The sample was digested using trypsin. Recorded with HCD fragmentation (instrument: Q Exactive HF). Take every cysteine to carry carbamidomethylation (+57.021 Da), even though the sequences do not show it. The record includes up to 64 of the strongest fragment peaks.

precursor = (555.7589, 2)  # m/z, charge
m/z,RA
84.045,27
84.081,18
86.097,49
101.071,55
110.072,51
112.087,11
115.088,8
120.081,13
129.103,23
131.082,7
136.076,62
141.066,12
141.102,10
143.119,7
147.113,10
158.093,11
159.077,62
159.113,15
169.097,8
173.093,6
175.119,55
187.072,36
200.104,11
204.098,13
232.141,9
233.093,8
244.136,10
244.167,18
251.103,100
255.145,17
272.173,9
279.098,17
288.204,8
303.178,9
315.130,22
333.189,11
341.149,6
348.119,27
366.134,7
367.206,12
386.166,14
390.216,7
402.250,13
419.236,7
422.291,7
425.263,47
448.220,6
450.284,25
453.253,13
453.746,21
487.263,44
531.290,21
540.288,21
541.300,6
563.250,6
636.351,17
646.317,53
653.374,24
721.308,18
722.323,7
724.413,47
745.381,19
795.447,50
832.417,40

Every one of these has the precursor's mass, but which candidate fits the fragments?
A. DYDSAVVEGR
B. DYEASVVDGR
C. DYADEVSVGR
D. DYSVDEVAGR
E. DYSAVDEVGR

The peptide is DYSVDEVAGR (D). b and y ions matched in the spectrum: 4 for A, 4 for B, 4 for C, 10 for D and 6 for E.

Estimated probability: 99%
Assigned peaks:
175.119: y1
232.141: y2
303.178: y3
402.250: y4
531.290: y5
646.317: y6
745.381: y7
832.417: y8
279.098: b2
366.134: b3
158.093: y1-NH3
348.119: b3-H2O
251.103: a2
84.045: imm(E-H2O)
112.087: imm(R-NH3)
136.076: imm(Y)